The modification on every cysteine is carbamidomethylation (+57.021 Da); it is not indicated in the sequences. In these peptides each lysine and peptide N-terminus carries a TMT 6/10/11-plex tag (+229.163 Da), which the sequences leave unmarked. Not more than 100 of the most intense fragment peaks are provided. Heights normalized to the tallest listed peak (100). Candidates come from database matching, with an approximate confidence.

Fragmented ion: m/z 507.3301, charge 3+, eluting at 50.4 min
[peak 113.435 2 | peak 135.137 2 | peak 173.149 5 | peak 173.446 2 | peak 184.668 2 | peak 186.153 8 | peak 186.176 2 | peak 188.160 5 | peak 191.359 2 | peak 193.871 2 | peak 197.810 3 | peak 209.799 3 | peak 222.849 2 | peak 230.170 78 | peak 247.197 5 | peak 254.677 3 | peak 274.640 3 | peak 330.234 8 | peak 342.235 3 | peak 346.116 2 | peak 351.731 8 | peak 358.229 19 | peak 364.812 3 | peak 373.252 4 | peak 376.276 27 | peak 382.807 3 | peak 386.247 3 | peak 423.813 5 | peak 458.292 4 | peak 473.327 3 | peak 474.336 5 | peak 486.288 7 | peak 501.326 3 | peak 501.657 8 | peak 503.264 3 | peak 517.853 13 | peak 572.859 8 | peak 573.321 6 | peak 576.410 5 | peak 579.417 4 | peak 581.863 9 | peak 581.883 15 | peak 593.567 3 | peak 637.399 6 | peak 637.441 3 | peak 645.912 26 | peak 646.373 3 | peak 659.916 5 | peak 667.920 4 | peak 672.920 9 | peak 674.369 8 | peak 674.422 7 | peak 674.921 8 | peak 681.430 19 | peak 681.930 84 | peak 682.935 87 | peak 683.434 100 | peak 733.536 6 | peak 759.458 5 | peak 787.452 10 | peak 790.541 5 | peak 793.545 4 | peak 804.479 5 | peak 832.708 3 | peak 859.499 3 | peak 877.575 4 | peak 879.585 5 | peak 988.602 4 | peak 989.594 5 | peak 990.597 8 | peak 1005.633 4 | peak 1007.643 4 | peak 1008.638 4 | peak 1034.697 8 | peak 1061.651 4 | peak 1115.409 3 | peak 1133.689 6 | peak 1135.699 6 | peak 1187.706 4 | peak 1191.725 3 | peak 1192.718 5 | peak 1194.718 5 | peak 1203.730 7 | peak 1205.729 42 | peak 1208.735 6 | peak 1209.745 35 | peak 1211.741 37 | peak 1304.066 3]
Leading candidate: QQSTLKK
Probability: 50%
Lower-ranked matches: QQSTIKK 50%
The sequence fits with Ile and with Leu.
Peak annotations (top candidate):
376.276  y1
733.536  y2
423.813  y3++
474.336  y4++
1034.697  y5
517.853  y5++
581.883  y6++
358.229  b1
486.288  b2
573.321  b3
674.369  b4
787.452  b5
572.859  b6++
330.234  a1
458.292  a2
646.373  a4
759.458  a5
501.326  p-H2O+++
501.657  p-NH3+++
230.170  cleaved tag

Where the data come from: Species listed for the study: Homo sapiens and Bos taurus. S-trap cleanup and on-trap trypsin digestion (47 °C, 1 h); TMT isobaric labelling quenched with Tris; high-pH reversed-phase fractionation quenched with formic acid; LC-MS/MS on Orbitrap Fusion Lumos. The sample: strain: HEK293T; material: cells. The peptides come from proteins digested with trypsin. The instrument in this experiment was Orbitrap Fusion Lumos; ions were fragmented by HCD.